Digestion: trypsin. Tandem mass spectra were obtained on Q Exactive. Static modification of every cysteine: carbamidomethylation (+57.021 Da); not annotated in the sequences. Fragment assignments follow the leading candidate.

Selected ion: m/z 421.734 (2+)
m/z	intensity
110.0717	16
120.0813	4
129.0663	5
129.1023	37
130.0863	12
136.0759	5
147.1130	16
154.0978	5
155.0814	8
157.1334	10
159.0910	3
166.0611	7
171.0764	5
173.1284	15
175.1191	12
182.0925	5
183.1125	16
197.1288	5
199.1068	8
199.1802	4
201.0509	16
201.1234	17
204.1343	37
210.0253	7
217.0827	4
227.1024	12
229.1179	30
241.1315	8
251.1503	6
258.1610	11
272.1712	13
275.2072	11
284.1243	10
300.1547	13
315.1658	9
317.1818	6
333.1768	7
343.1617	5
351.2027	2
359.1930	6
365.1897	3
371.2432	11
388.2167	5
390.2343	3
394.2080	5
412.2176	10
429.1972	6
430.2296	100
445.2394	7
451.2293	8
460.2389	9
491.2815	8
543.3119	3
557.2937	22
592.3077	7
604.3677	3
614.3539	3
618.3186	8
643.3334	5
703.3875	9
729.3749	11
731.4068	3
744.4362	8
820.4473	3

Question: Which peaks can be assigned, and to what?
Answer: 147.1130 (y1+) | 204.1343 (y2+) | 333.1768 (y3+) | 430.2296 (y4+) | 543.3119 (y5+) | 614.3539 (y6+) | 729.3749 (y7+) | 365.1897 (y7++) | 229.1179 (b2+) | 300.1547 (b3+) | 129.1023 (y1-H2O+) | 130.0863 (y1-NH3+) | 315.1658 (y3-H2O+) | 412.2176 (y4-H2O+) | 201.1234 (a2+) | 284.1243 (internal PEG)

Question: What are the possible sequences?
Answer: LDAIPEGK - almost certain

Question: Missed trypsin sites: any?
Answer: None present.

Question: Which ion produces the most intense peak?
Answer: Peak m/z 430.2296 -> y4+: the last 4 residues (PEGK), charge 1+.

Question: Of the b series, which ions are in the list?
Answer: b2 and b3.